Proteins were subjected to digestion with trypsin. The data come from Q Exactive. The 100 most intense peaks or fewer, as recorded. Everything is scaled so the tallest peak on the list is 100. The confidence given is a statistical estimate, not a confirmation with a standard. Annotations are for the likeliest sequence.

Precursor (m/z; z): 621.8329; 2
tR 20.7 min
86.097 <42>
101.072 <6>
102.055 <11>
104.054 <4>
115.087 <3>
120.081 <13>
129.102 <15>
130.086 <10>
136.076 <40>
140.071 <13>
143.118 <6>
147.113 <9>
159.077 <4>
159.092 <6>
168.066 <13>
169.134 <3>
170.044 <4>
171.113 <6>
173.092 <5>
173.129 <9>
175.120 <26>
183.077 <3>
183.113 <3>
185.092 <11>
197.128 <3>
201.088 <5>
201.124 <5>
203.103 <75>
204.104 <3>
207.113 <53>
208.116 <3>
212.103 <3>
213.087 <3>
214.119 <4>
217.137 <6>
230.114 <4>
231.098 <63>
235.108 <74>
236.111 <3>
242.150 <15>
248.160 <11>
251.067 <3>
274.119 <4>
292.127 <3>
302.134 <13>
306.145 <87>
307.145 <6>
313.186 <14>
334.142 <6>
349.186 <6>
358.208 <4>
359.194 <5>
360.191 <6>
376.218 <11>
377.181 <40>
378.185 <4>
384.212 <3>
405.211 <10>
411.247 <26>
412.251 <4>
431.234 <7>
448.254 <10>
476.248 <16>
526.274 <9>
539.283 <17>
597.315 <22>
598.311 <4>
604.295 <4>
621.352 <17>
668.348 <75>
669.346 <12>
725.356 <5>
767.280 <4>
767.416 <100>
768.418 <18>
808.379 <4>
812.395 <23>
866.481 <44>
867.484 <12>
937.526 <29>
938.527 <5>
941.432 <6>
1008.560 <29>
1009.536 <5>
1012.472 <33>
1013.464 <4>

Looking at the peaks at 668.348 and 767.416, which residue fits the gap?
The peaks are 99.068 apart, matching valine (V) with residue mass 99.068.

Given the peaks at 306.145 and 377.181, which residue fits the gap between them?
The peaks are 71.036 apart, matching alanine (A) with residue mass 71.037.

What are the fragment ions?
- y1 +R, 175.12
- y3 +VH, 411.25
- y4 +D, 526.27
- y5 +A, 597.32
- y6 +A, 668.35
- y7 +V, 767.42
- y7^2+, 384.21
- y8 +V, 866.48
- y9 +A, 937.53
- y10 +A, 1008.56
- b2 +AY, 235.11
- b3 +A, 306.15
- b4 +A, 377.18
- b5 +V, 476.25
- a2, 207.11
- a4, 349.19
- a5, 448.25
- AV-CO internal, 143.12
- AV internal, 171.11
- AAV internal, 242.15
- YAAV internal, 405.21
- imm Y, 136.08
- a2 13C, 208.12
- b2 13C, 236.11
- b3 13C, 307.15
- b4 13C, 378.19
- y3 13C, 412.25
- y6 13C, 669.35
- y7 13C, 768.42
- y8 13C, 867.48
- y9 13C, 938.53

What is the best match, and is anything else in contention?
AYAAVVAADVHR
Match probability: 99%
Probably mixed in: TEAESWYQTK (2+), giving y1 147.11, b2 231.10, y2 248.16, b3 302.13, y3 376.22, y4 539.28, y6 812.40, y7 941.43, y8 1012.47